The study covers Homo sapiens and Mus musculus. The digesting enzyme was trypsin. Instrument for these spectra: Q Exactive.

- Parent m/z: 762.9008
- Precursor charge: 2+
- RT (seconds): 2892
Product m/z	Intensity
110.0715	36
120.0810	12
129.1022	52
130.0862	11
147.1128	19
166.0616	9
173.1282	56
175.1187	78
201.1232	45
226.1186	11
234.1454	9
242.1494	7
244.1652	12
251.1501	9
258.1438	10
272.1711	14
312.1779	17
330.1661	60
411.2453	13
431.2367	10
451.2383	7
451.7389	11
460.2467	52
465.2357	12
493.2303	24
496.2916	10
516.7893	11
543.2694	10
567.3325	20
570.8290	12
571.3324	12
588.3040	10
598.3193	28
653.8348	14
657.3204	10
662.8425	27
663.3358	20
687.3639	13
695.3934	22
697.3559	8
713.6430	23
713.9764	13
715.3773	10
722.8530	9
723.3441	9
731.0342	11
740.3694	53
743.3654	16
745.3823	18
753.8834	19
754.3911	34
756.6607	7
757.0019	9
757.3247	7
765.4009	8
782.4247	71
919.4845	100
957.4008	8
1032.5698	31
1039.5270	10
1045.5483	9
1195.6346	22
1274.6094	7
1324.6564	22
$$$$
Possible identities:
  TVEYLHSQGVVHR (0.99)
Mods: none
Calculated monoisotopic mass: 1523.7845 Da
Mass error: +1.7 ppm
Backbone bonds with an ion: 10 of 12
Observed mass: 1523.787 Da
Explained peaks: 110.0715 (imm. H) | 173.1282 (a(2)) | 175.1187 (y(1)) | 201.1232 (b(2)) | 251.1501 (int. LH) | 312.1779 (y(2)) | 330.1661 (b(3)) | 411.2453 (y(3)) | 451.2383 (y(8)-18^2+) | 460.2467 (y(8)^2+) | 465.2357 (a(4)) | 493.2303 (b(4)) | 516.7893 (y(9)^2+) | 567.3325 (y(5)) | 588.3040 (b(5)-18) | 598.3193 (y(10)^2+) | 653.8348 (y(11)-18^2+) | 662.8425 (y(11)^2+) | 695.3934 (y(6)) | 715.3773 (a(6)) | 743.3654 (b(6)) | 754.3911 (precursor-17^2+) | 765.4009 (y(7)-17) | 782.4247 (y(7)) | 919.4845 (y(8)) | 1032.5698 (y(9)) | 1195.6346 (y(10))